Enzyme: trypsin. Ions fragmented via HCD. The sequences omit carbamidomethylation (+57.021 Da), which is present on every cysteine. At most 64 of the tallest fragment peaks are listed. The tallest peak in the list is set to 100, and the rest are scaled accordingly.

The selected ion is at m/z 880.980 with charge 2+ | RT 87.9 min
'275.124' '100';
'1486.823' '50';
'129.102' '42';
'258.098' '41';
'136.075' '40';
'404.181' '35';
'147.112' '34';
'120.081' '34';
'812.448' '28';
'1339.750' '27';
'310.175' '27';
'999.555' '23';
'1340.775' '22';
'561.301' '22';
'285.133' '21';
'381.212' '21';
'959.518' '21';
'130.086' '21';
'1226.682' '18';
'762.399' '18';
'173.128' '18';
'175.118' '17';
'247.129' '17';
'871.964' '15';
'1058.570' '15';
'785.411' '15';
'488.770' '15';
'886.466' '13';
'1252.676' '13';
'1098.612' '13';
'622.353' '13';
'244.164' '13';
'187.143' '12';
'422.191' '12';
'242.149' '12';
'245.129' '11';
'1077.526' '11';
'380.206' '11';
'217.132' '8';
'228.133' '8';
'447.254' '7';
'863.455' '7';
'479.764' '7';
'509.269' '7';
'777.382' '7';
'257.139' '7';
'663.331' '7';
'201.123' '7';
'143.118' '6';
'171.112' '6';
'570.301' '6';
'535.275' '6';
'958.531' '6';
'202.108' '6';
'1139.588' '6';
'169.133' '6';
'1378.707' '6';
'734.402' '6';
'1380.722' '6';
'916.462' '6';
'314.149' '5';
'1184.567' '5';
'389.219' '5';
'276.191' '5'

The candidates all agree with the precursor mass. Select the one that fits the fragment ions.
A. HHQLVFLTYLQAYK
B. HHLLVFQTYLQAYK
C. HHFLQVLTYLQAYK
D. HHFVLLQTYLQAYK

C = HHFLQVLTYLQAYK. The b and y ion matches total 17 for A, 15 for B, 23 for C and 17 for D.

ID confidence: good
Peak assignments: immonium F = 120.08 | y1-18 = 129.10 | y1-17 = 130.09 | immonium Y = 136.08 | y1 = 147.11 | QV internal = 228.13 | LQ internal = 242.15 | a2 = 247.13 | HF-28 internal = 257.14 | b2 = 275.12 | HF internal = 285.13 | y2 = 310.18 | y3 = 381.21 | FLQ internal = 389.22 | b3-18 = 404.18 | b3 = 422.19 | b8-18^2 = 479.76 | b8^2 = 488.77 | y4 = 509.27 | b4 = 535.28 | b9-18^2 = 561.30 | b9^2 = 570.30 | y5 = 622.35 | b5 = 663.33 | a6 = 734.40 | b6 = 762.40 | y6 = 785.41 | y13^2 = 812.45 | precursor-18^2 = 871.96 | y7 = 886.47 | b8-18 = 958.53 | y8 = 999.56 | y9 = 1098.61 | b9 = 1139.59 | y10 = 1226.68 | b10 = 1252.68 | y11 = 1339.75 | b11 = 1380.72 | y12 = 1486.82